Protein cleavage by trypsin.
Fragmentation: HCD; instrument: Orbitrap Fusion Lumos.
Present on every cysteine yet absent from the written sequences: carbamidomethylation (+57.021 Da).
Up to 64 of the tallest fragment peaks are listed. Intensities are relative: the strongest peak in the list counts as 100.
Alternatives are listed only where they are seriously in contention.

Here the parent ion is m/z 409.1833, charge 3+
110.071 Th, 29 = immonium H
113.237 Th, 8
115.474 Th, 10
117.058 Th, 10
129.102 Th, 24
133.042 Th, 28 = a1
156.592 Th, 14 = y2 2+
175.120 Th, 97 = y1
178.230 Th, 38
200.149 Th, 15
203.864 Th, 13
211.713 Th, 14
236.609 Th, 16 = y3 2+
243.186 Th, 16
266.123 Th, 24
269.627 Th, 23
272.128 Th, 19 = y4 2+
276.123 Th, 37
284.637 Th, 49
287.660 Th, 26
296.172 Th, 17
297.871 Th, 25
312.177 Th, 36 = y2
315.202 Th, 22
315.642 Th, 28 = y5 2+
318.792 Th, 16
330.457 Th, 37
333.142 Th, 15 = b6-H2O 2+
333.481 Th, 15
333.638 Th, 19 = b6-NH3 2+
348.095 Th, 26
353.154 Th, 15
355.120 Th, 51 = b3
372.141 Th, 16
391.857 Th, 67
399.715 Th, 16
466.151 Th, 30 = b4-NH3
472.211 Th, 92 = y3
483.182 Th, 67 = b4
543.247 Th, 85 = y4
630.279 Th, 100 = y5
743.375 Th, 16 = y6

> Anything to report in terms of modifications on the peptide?
None.

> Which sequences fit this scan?
CGHQISACHR
Confidence: 99%
Also possible: -

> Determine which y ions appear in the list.
y1, y2, y3, y4, y5 and y6.

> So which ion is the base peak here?
Assignment for m/z 630.279: y5, i.e. the last 5 residues (SACHR), charge 1+.

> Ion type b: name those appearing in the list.
b3 and b4.

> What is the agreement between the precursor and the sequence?
With a calculated m/z of 409.1820, the error comes to +3.3 ppm.